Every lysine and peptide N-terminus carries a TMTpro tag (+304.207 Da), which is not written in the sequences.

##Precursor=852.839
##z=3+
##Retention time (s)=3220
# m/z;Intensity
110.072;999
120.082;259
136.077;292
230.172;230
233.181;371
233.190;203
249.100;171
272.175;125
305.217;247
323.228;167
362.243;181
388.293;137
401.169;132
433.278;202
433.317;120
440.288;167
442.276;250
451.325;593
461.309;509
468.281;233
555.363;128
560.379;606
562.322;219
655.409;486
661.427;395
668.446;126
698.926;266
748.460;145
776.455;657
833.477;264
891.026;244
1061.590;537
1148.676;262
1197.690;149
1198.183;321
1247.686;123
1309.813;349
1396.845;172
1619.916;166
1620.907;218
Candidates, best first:
1. GVVTN(deam)GLDVSPAEEKK, 99%
Mods: deamidation on N5
Elemental formula: C94[13C]21H193N21[15N]6O36
Calculated mass: 2555.4628 Da
Explained intensity: 53%
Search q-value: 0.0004
Protein match: Neurofilament medium polypeptide (Nefm, P08553)
Organism: Mus musculus
Neutral mass: 2555.495 Da
Order taken from the database: L7-D8, P11-K15
Peak annotations: {"776.455": "b5", "560.379": "b3", "451.325": "y1", "1061.590": "b8", "461.309": "b2", "655.409": "y6++", "661.427": "b4", "1309.813": "y6", "698.926": "y7++", "833.477": "b6", "305.217": "whole tag", "891.026": "y11++", "362.243": "b1", "1396.845": "y7", "748.460": "y8++", "401.169": "int(N(deam)GLD)", "1247.686": "b10", "433.317": "a2"}

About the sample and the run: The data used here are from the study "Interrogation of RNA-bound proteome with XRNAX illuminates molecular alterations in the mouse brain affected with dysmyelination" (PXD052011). This one is from Mus musculus. Experimental condition: material: whole brain. enzyme=trypsin. Fragmentation was carried out by HCD, with Q Exactive HF-X as the instrument.